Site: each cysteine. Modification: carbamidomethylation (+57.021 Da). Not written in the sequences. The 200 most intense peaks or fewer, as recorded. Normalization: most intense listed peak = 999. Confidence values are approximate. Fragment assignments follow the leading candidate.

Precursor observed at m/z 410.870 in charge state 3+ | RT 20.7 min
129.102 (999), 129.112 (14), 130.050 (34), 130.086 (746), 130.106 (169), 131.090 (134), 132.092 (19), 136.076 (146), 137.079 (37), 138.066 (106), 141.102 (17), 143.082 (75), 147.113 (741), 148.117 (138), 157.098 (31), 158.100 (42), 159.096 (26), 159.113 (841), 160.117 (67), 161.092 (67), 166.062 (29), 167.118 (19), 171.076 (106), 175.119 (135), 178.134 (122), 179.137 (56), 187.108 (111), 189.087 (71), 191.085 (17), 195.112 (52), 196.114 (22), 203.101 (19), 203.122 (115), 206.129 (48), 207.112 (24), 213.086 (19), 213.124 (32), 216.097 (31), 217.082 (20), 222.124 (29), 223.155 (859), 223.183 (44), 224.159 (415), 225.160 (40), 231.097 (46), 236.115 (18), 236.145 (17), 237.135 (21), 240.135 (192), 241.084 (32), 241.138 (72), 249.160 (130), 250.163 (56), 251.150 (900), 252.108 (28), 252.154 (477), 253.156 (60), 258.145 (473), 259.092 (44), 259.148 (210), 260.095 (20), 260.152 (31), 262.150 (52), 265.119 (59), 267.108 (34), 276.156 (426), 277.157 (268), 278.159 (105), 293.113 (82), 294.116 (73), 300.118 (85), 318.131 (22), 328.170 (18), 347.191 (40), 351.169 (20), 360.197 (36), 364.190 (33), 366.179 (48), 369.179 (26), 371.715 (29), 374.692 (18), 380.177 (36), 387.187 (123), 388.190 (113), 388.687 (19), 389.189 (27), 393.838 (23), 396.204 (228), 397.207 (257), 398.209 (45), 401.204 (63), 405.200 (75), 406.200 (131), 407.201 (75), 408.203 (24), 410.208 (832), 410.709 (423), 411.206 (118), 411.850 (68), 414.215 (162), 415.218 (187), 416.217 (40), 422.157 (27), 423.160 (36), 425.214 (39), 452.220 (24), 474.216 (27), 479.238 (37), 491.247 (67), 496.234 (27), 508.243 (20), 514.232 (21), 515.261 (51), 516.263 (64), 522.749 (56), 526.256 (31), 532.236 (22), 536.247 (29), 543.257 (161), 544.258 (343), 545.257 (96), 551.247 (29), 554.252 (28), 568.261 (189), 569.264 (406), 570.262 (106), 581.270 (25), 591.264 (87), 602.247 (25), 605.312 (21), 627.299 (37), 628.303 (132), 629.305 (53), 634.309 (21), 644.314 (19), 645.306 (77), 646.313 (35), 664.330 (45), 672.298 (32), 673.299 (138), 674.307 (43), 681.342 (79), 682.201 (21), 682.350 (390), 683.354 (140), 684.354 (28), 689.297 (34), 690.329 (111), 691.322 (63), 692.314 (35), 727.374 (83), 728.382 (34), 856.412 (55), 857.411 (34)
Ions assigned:
  129.10 y1-H2O
  130.09 y1-NH3
  131.09 y1-NH3 iso1
  132.09 y1-NH3 iso2
  147.11 y1
  148.12 y1 iso1
  159.11 a2
  160.12 a2 iso1
  187.11 b2
  258.15 y2-H2O
  276.16 y2
  300.12 internal STE-H2O
  318.13 internal STE
  364.19 y6++
  366.18 internal EVH
  405.20 prec-NH3+++
  474.22 y4-NH3
  479.24 y8++
  491.25 y4
  522.75 y9++
  628.30 y5
  629.31 y5 iso1
  727.37 y6
  728.38 y6 iso1
  856.41 y7
  857.41 y7 iso1
Suggested sequence: SVSTEVHNTEK, 99%
Molecular formula: C50H83N15O21
Share of listed intensity explained: 31%
Bond coverage: 8 of 10
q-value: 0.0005
Observed mass: 1229.588 Da

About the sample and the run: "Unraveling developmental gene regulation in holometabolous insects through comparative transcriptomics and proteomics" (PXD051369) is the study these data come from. Source species: Bombyx mori. Recorded for this sample: material: whole animal; time: egg, freshly laid (white); stage: egg. The proteins were cleaved with trypsin. Setup: Orbitrap Exploris 480, HCD.